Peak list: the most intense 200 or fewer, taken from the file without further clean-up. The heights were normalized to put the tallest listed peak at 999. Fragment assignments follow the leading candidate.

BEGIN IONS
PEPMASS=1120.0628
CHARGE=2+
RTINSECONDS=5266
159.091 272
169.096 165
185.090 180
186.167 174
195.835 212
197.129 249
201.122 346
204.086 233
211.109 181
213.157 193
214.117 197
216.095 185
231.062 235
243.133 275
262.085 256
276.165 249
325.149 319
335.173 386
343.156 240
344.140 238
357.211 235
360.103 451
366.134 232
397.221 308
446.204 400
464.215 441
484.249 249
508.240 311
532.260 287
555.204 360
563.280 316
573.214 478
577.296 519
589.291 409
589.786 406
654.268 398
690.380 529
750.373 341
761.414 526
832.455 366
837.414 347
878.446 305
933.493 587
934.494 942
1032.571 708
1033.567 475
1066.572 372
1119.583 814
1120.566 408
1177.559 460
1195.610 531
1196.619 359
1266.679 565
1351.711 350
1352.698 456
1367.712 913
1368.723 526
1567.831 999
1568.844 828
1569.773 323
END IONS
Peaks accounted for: y15 at 1567.831 | y13 at 1367.712 | y15+i at 1568.844 | y10 at 1032.571 | y9 at 933.493 | y12 at 1266.679 | y6 at 690.380 | y7 at 761.414 | y13+i at 1368.723 | y5 at 577.296 | b6 at 573.214 | y10+i at 1033.567 | DDE internal at 360.103 | y4 at 464.215 | y4-H2O at 446.204 | b7-H2O at 654.268 | y3 at 335.173 | y8 at 832.455 | b6-H2O at 555.204 | SL internal at 201.122 | LE internal at 243.133 | TAAL internal at 357.211 | DD internal at 231.062 | b3 at 214.117
Putative IDs: {"GGVDDEVSLTAYVTAALLEMGK": 0.99}
PTMs: none
Calculated monoisotopic mass: 2238.1090 Da
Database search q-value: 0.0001
Source protein: Alpha-2-macroglobulin-like protein 1 (A2ML1, A8K2U0)
Location: 1089-1110
Species: Homo sapiens
Measured neutral mass: 2238.111 Da
Order not fixed by the main ion series: G1-V3, D4-E6, S8-L9, A11-Y12, M20-K22

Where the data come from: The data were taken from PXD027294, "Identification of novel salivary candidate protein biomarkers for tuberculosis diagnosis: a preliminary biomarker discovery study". Species sampled: Homo sapiens. Peptides were generated by digestion with trypsin. Fragmentation was carried out by HCD, with Q Exactive as the instrument.